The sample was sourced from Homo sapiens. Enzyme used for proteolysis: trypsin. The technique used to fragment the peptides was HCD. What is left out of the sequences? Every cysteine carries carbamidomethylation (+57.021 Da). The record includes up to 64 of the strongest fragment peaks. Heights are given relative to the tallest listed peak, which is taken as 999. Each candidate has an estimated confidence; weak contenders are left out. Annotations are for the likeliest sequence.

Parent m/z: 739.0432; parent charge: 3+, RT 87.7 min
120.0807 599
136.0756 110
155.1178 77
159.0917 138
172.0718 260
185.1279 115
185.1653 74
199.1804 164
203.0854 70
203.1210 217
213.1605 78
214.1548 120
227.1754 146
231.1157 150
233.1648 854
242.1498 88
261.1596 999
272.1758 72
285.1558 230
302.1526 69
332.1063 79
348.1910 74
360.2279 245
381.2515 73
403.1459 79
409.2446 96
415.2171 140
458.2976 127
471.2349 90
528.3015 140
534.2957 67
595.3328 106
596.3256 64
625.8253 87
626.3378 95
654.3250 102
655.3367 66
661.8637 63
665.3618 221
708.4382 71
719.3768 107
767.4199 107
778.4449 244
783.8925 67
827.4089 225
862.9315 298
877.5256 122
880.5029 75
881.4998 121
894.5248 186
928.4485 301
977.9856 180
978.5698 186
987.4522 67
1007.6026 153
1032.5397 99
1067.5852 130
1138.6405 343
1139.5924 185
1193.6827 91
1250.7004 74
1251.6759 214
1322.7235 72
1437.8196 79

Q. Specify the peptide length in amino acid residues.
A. It has 19 residues.

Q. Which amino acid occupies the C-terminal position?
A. Arginine (R)

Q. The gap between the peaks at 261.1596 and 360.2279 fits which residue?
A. The peaks are 99.0683 apart, matching valine (V) with residue mass 99.0684.

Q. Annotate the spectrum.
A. [(185.13, "y1"), (415.22, "y3"), (528.30, "y4"), (665.36, "y5"), (778.44, "y6"), (877.53, "y7"), (978.57, "y8"), (1251.68, "y10"), (626.34, "y10^2"), (1322.72, "y11"), (661.86, "y11^2"), (719.38, "y12^2"), (783.89, "y13^2"), (827.41, "y14^2"), (862.93, "y15^2"), (928.45, "y16^2"), (977.99, "y17^2"), (261.16, "b2"), (360.23, "b3"), (233.16, "a2"), (185.17, "int LV-CO"), (203.09, "int MA"), (203.12, "int VM-CO"), (213.16, "int LV"), (231.12, "int VM"), (302.15, "int VMA"), (332.11, "int SED"), (403.15, "int ASED"), (120.08, "immonium F")]

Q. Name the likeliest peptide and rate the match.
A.
#1 FLVMASEDALCTVLHLTER(+10.01) [99%]